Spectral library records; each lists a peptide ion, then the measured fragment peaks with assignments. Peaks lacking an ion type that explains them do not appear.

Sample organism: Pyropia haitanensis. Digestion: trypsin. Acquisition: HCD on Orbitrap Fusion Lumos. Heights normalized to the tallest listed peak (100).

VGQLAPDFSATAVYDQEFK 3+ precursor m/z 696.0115
157.10 5 b(2)
173.09 8 internal AT
186.09 9 internal GQ
213.09 20 internal PD
244.10 5 internal DQ
258.11 5 internal QE
285.16 37 b(3)
294.18 20 y(2)
299.17 13 internal GQL
360.16 12 internal PDF
373.14 8 internal DQE
398.24 12 b(4)
405.21 9 y(3)-H2O
423.23 8 y(3)
431.20 5 internal APDF
441.29 6 a(5)
452.25 9 b(5)-NH3
469.28 28 b(5)
518.23 10 internal PDFSA
533.28 8 y(4)-H2O
534.27 12 y(4)-NH3
551.28 17 y(4)
666.31 34 y(5)
681.37 6 b(7)
800.88 8 y(14)-NH3^2
828.43 8 b(8)
829.38 100 y(6)
897.45 7 b(9)-H2O
915.46 6 b(9)
928.45 66 y(7)
986.50 8 b(10)
999.48 38 y(8)
1069.53 9 b(11)-H2O
1100.53 30 y(9)
1153.55 5 y(10)-H2O
1171.57 11 y(10)
1240.59 8 y(11)-H2O
1258.61 9 y(11)
Confidence: secure

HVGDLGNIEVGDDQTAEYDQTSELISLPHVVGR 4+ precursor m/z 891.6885
175.12 9 y(1)
209.14 7 a(2)
232.14 13 y(2)
237.13 8 b(2)
244.09 8 internal DQ
331.21 12 y(3)
332.70 9 y(6)^2
409.19 7 b(4)
522.27 13 b(5)
579.29 8 b(6)
664.39 100 y(6)
693.33 50 b(7)
777.47 17 y(7)
806.42 34 b(8)
864.51 71 y(8)
935.47 63 b(9)
977.59 34 y(9)
1017.49 9 b(10)-NH3
1034.53 32 b(10)
1090.66 23 y(10)
1219.70 10 y(11)
1306.74 19 y(12)
1321.61 15 b(13)
1407.79 12 y(13)
Confidence: secure